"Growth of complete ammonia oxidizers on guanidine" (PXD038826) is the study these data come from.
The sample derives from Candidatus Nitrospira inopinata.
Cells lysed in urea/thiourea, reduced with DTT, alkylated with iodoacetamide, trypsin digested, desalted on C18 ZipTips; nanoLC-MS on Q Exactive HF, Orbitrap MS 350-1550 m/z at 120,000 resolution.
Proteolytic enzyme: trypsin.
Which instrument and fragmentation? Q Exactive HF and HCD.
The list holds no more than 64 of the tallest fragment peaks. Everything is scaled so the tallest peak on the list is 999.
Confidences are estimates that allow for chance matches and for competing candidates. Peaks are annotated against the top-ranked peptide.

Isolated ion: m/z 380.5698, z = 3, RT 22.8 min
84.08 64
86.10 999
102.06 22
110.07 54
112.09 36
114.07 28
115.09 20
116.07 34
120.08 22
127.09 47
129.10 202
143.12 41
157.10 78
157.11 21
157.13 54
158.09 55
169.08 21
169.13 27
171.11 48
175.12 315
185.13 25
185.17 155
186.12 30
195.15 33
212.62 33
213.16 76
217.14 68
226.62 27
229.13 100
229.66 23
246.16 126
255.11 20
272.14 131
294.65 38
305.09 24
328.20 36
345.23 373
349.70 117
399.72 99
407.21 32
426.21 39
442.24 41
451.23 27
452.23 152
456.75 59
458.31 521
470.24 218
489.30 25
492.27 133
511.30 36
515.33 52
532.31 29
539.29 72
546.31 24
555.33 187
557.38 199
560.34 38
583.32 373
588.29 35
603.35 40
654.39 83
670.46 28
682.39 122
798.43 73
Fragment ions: imm(L/I) at 86.10; imm(R-NH3) at 112.09; int VA-CO at 143.12; y1-H2O at 157.11; y1-NH3 at 158.09; int VA at 171.11; y1 at 175.12; int LV-CO at 185.17; int LV at 213.16; b4-H2O²⁺ at 226.62; y2-NH3 at 229.13; y4²⁺ at 229.66; y2 at 246.16; b2-NH3 at 255.11; b2 at 272.14; y3-NH3 at 328.20; y3 at 345.23; a4 at 442.24; b4-H2O at 452.23; y4 at 458.31; b4 at 470.24; a5 at 555.33; y5 at 557.38; b5 at 583.32; a6 at 654.39; y6 at 670.46; b6 at 682.39
Assignment: RDPTLVIVAR [99%]
Modified residues: none
Molecular formula: C50H90N16O14
Precursor mass error: +4.7 ppm
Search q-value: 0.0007
Precursor neutral mass: 1138.688 Da
Order not shown by the fragments: R1-D2, P3-T4